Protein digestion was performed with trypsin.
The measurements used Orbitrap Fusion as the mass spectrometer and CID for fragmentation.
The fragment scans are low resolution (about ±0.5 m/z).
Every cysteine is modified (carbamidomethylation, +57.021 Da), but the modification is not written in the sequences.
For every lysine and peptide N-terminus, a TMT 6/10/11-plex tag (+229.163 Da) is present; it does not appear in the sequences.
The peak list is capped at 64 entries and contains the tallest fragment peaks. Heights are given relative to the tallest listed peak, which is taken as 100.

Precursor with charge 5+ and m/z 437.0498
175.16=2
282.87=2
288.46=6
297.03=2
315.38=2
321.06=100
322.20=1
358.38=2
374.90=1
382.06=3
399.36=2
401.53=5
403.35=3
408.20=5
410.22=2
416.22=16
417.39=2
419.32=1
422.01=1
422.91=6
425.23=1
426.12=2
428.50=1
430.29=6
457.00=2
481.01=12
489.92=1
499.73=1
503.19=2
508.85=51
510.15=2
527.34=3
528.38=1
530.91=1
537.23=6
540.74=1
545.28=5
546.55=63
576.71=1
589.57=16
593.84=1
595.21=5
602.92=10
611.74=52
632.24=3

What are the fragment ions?
175.16 [y1]; 416.22 [y3]; 545.28 [y4]; 611.74 [y11(2+)]; 481.01 [b6(2+)]; 508.85 [b12(3+)]; 546.55 [b13(3+)]; 589.57 [b14(3+)]; 527.34 [y4-18]; 417.39 [y3+i]

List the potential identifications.
* QPHRPDPGRPVGLEQLR | confident, 99%

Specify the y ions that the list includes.
y1, y3, y4 and y11.

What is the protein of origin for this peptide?
Acireductone dioxygenase (ADI1, Q9BV57), residues 16 to 32.

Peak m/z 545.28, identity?
The identity of the m/z 545.28 peak is y4: the last 4 residues (EQLR), charge 1+.